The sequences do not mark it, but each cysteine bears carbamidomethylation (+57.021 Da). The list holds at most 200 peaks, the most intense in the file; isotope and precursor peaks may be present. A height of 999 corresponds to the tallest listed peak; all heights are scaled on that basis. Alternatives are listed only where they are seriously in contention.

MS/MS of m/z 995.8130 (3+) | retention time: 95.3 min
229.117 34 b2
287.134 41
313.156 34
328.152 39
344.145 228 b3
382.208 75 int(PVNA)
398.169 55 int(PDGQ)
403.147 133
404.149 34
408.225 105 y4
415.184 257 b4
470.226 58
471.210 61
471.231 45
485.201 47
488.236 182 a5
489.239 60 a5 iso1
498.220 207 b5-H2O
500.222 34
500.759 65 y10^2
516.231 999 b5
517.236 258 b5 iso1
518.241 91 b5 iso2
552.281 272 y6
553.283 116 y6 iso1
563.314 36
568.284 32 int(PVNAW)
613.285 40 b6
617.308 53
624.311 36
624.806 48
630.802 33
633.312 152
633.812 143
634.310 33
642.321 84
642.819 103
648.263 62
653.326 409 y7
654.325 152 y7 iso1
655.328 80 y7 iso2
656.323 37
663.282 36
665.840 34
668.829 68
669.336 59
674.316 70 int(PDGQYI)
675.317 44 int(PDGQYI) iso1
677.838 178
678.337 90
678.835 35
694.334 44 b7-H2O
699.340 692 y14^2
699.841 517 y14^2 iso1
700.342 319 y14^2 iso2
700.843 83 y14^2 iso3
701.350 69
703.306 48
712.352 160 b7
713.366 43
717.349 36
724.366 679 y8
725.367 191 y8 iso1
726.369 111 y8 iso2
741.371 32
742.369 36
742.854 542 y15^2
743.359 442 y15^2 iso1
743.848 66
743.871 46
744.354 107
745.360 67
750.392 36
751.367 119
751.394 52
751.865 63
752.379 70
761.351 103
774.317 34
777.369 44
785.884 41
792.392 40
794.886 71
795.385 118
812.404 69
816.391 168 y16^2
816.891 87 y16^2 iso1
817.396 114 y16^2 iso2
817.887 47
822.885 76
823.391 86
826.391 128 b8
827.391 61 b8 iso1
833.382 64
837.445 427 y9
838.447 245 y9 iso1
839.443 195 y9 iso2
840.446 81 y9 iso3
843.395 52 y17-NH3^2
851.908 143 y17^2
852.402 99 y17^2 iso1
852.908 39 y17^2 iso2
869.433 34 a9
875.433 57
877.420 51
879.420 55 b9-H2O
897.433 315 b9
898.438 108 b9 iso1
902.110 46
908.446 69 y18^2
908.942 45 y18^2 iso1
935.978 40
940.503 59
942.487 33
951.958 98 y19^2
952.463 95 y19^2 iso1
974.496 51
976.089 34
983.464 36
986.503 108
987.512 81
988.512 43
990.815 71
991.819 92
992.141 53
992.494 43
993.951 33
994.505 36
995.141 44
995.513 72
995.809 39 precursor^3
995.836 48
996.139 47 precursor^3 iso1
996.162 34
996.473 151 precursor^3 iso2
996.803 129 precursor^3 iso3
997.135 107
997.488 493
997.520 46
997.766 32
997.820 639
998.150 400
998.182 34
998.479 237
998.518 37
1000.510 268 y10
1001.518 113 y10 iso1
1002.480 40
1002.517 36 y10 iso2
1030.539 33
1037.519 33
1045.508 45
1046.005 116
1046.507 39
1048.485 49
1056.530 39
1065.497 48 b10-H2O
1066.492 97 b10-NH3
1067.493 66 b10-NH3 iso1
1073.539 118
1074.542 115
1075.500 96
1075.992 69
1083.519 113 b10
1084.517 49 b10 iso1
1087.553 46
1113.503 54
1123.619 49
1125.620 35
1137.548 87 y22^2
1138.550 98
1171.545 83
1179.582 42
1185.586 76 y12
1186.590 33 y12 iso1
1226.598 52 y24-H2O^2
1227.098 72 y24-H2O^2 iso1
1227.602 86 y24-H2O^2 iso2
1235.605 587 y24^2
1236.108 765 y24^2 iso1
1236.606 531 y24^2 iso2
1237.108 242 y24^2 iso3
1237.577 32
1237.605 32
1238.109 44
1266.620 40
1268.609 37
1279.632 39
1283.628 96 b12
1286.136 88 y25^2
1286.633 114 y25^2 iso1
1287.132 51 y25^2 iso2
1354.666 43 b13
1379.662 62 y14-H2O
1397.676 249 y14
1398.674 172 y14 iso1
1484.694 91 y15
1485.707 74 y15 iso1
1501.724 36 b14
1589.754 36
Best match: DIDATPVNAWSLAFSPDGQYIATGSFGGK
Estimated probability: 99%
Chemical formula: C135H197N33O44; Theoretical neutral mass: 2984.4192 Da; Precursor mass error: -0.7 ppm; Intensity explained: 65%; Bond coverage: 21 of 28; Neutral mass: 2984.417 Da; Order taken from the database: D1-I2, P16-D17, G18-Q19, G24-S25, F26-K29

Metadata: The analysed material came from Adineta vaga. Conditions of this sample: material: whole animal soluble protein extract. Enzymatic digestion was performed using trypsin. The mass spectrometer was timsTOF Pro.